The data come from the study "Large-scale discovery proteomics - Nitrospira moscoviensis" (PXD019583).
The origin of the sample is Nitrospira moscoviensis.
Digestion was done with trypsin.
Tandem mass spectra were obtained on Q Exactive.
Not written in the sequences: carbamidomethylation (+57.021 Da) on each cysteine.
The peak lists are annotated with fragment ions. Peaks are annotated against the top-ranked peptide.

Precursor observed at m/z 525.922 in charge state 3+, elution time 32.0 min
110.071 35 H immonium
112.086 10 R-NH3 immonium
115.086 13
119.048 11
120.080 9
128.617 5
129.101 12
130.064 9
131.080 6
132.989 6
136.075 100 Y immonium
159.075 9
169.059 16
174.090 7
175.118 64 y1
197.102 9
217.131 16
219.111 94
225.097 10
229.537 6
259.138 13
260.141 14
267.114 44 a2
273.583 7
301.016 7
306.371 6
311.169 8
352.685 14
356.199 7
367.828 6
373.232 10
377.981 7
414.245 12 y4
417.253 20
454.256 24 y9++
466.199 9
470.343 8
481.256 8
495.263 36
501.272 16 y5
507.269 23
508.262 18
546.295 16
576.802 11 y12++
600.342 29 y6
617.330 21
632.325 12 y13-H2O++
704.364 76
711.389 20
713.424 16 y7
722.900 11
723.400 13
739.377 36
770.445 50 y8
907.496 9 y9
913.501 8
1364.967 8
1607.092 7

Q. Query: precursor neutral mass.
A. 1574.744 Da, obtained as 3 × (m/z − 1.00728).

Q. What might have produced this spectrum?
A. YMEGTSHGIVSPAAR
Estimated probability: 99%
Competing matches: none found
Probable co-eluting peptide: EGGLRPFISAENKR, 3+, precursor 525.28. Ions: y3 417.253, y4 546.295, y5 617.330, y6 704.364